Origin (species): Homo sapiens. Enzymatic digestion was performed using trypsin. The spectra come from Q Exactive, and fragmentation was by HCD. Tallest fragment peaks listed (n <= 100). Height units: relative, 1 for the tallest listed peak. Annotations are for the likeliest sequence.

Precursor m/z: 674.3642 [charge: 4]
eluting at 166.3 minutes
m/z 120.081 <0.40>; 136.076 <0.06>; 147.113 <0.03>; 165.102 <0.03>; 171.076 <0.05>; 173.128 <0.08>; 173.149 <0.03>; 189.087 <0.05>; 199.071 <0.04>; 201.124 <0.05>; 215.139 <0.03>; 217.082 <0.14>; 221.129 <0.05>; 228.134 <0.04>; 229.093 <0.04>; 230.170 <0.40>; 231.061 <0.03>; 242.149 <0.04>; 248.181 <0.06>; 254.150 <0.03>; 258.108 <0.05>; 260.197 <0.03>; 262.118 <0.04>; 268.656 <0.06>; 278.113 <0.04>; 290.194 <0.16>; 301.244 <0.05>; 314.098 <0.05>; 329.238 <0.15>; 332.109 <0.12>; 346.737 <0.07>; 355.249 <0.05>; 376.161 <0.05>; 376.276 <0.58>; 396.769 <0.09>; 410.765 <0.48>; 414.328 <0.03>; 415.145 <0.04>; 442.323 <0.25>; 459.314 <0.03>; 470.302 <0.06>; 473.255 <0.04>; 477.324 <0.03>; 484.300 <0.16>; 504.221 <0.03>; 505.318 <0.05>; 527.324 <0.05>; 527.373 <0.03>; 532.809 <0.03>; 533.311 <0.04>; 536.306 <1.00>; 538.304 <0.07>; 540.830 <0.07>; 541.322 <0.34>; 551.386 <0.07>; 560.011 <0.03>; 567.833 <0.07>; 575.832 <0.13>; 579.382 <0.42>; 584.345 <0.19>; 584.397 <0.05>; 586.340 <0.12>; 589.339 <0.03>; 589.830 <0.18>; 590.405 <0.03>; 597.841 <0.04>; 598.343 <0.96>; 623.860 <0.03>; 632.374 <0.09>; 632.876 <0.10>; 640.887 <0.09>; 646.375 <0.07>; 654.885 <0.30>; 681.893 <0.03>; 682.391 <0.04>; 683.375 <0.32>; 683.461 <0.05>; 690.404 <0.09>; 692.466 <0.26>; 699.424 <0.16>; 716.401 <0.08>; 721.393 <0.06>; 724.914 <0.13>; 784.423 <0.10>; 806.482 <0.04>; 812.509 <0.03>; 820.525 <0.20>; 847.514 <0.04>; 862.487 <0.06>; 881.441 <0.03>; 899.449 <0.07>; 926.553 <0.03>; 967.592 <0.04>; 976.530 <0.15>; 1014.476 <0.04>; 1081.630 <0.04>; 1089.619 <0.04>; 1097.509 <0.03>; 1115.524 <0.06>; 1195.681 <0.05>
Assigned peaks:
y1 +K[TMT6plex]	376.276
y2 +C[Carbamidomethyl]	536.306
y2^2+	268.656
y3 +F	683.375
y4 +T	784.423
y5 +D	899.449
y6 +D	1014.476
y7 +T	1115.524
b1 +[TMT6plex]-V	329.238
b2 +I	442.323
b3 +H	579.382
b3^2+	290.194
b4 +L	692.466
b4^2+	346.737
b5 +Q	820.525
b5^2+	410.765
b6 +F	967.592
b6^2+	484.300
b7 +N	1081.630
b7^2+	541.322
b8 +N	1195.681
b8^2+	598.343
b9^2+ +I	654.885
b10^2+ +A	690.404
y5-H2O	881.441
y7-H2O	1097.509
b7-NH3^2+	532.809
b8-H2O^2+	589.339
b8-NH3^2+	589.830
b9-NH3^2+	646.375
b10-NH3^2+	681.893
b11-H2O^2+	724.914
a1	301.244
a2	414.328
a3	551.386
internal SI-CO	173.128
internal TD-CO	189.087
internal TD-H2O	199.071
internal SI	201.124
internal IT	215.139
internal TD	217.082
internal NI	228.134
internal NN	229.093
internal DD	231.061
internal LQ	242.149
internal FN	262.118
internal TDD-H2O	314.098
internal TDD	332.109
internal FNN	376.161
internal QFNN	504.221
imm F	120.081
whole tag	230.170
b10-NH3^2+ iso1	682.391
Candidate: [TMT6plex]-VIHLQFNNIASITDDTFC[Carbamidomethyl]K[TMT6plex] (very high)
Modified residues: a TMT 6/10/11-plex tag on the N-terminus, carbamidomethylation on C18 and a TMT 6/10/11-plex tag on K19 | Elemental formula: C115[13C]8H194N28[15N]2O35S | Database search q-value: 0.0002 | Measured neutral mass: 2693.428 Da | Order not shown by the fragments: S11-I12